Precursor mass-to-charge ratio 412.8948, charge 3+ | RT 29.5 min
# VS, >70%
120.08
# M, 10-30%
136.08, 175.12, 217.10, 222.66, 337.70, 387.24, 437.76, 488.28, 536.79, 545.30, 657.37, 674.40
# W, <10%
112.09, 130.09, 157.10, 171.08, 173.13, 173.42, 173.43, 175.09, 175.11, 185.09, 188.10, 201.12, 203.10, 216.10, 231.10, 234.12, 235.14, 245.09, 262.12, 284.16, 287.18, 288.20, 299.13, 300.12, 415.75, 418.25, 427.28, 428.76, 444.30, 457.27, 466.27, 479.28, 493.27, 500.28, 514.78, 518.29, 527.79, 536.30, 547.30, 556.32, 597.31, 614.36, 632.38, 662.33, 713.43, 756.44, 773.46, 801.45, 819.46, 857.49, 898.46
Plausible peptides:
1) FNTTVTELRR (secure)
Modified residues: none
Theoretical neutral mass: 1235.6622 Da
Error: +0.3 ppm
Bonds covered: 8 of 9
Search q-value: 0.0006
From protein: Reticulon (rtn4, A0A1S2WZW4)
Location: 893-902
Species: Salmo salar
Measured neutral mass: 1235.663 Da
Order not fixed by the main ion series: L8-R9
What each peak is: 175.12 [y1], 444.30 [y3], 222.66 [y3²⁺], 287.18 [y4²⁺], 674.40 [y5], 337.70 [y5²⁺], 773.46 [y6], 387.24 [y6²⁺], 437.76 [y7²⁺], 488.28 [y8²⁺], 545.30 [y9²⁺], 262.12 [b2], 427.28 [y3-NH3], 556.32 [y4-NH3], 657.37 [y5-NH3], 756.44 [y6-NH3], 857.49 [y7-NH3], 428.76 [y7-H2O²⁺], 479.28 [y8-H2O²⁺], 536.30 [y9-H2O²⁺], 536.79 [y9-NH3²⁺], 245.09 [b2-NH3], 234.12 [a2], 173.13 [internal TV-CO], 175.11 [internal TT-CO], 185.09 [internal TT-H2O], 188.10 [internal NT-CO], 201.12 [internal TV], 203.10 [internal TT], 216.10 [internal NT], 231.10 [internal TE], 500.28 [internal TELR], 112.09 [immonium R-NH3], 120.08 [immonium F]

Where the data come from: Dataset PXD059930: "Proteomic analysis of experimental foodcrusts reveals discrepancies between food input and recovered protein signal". Foodcrust extracted in 6 M GuHCl, reduced/alkylated (TCEP/CAA), SP3 bead clean-up, trypsin digestion, C18 ZipTip desalting; nanoLC C18 on Orbitrap Fusion, positive mode DDA top12, HCD. The protease here was trypsin. The spectra come from Orbitrap Fusion, and fragmentation was by HCD.